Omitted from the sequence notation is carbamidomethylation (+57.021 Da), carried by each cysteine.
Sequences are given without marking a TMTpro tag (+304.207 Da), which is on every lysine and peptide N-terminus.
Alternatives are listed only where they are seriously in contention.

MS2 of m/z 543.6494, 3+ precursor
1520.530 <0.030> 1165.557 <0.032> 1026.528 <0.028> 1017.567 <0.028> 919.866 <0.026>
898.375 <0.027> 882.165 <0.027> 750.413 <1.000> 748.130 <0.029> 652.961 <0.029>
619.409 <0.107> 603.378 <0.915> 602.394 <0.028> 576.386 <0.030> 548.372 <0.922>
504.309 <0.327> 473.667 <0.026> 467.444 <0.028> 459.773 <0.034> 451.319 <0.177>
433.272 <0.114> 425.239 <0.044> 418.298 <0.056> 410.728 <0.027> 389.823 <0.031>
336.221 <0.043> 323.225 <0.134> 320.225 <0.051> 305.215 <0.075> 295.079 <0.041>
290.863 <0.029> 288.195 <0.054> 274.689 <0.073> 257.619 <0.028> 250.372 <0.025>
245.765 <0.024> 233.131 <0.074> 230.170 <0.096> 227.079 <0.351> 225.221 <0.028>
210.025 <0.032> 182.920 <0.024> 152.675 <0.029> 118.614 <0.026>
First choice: QAVM(ox)M(ox)LAPK 99%
Elemental formula: C59[13C]14H127N13[15N]4O19S2
Mass error: -1.4 ppm
Cleavages seen: 7 of 8
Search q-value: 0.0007
Order taken from the database: M5-L6
Peak annotations: {"451.319": "y1", "548.372": "y2", "274.689": "y2²⁺", "619.409": "y3", "433.272": "b1", "504.309": "b2", "603.378": "b3", "750.413": "b4", "1017.567": "b7-CH4SO", "295.079": "internal M(ox)M(ox)", "305.215": "intact tag"}

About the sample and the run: Digestion protease: trypsin. Acquisition was done on Orbitrap Exploris 480. Where isotope peaks gave a fragment's charge, it was converted to its singly charged m/z.